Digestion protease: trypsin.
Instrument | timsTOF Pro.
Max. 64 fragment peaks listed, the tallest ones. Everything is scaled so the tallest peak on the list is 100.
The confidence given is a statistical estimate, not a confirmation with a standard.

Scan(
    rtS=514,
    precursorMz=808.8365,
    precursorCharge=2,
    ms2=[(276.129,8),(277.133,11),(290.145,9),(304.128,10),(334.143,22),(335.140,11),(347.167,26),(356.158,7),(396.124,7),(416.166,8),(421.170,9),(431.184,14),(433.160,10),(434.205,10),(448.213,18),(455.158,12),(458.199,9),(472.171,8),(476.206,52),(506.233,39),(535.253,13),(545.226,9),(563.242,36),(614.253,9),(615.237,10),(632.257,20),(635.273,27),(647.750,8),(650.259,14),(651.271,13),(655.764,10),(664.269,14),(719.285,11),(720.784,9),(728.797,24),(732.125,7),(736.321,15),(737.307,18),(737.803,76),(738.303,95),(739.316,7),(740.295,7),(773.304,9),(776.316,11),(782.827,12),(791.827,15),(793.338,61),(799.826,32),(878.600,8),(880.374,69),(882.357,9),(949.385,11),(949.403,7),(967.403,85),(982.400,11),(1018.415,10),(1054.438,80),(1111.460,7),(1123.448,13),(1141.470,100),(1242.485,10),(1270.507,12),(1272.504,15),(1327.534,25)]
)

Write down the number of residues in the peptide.
A total of 16 residues.

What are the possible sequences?
AAFGESSSSGTEMNNK (99%)

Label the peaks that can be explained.
y4 at 506.23, y5 at 635.27, y6 at 736.32, y7 at 793.34, y8 at 880.37, y9 at 967.40, y10 at 1054.44, y11 at 1141.47, y12 at 1270.51, y13 at 1327.53, y13^2 at 664.27, y14^2 at 737.80, b3 at 290.15, b4 at 347.17, b5 at 476.21, b6 at 563.24, b8 at 737.31, b11 at 982.40, b13 at 1242.49, y7-17 at 776.32, y9-18 at 949.40, y11-18 at 1123.45, y13-17^2 at 655.76, y14-18^2 at 728.80, b5-18 at 458.20, b6-18 at 545.23, b7-18 at 632.26, b8-18 at 719.29, a5 at 448.21, p-18^2 at 799.83, AFG internal at 276.13, FGES internal at 421.17, y14^2 M+1 at 738.30

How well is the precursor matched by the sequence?
The calculated m/z comes out at 808.8465, for an error of -12.3 ppm.